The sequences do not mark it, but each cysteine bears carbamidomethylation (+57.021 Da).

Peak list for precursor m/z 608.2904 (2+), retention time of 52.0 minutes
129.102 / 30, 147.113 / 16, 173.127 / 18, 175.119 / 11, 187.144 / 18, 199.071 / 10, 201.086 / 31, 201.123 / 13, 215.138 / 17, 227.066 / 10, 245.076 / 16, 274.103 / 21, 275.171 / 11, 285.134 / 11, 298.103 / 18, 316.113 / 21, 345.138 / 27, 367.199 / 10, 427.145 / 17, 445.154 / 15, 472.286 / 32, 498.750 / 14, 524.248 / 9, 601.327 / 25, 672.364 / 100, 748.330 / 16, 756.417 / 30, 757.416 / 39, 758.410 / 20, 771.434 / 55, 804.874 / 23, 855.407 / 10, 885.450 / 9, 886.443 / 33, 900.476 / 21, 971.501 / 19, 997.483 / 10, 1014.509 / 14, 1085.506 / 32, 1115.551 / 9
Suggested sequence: EDAEVAESPLR
Estimated confidence: firm
Precursor error: -9.6 ppm
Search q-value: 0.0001
Residues whose order the peaks leave open: E1-D2, S8-L10
Labelled peaks:
ion	m/z
y1	175.119
int AE	201.086
b2-H2O	227.066
b2	245.076
b3-H2O	298.103
b3	316.113
b4-H2O	427.145
b4	445.154
y4	472.286
y5	601.327
y6	672.364
y7	771.434
y8	900.476

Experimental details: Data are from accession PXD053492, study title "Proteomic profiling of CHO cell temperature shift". organism=Cricetulus griseus. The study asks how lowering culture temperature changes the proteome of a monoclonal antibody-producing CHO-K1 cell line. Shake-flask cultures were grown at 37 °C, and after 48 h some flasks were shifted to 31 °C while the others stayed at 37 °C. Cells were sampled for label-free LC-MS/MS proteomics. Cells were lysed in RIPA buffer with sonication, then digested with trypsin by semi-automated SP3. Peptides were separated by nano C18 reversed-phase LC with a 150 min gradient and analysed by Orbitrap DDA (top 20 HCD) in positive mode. Protein cleavage by trypsin. Mass spectrometer: Orbitrap Eclipse. Fragmentation method: HCD.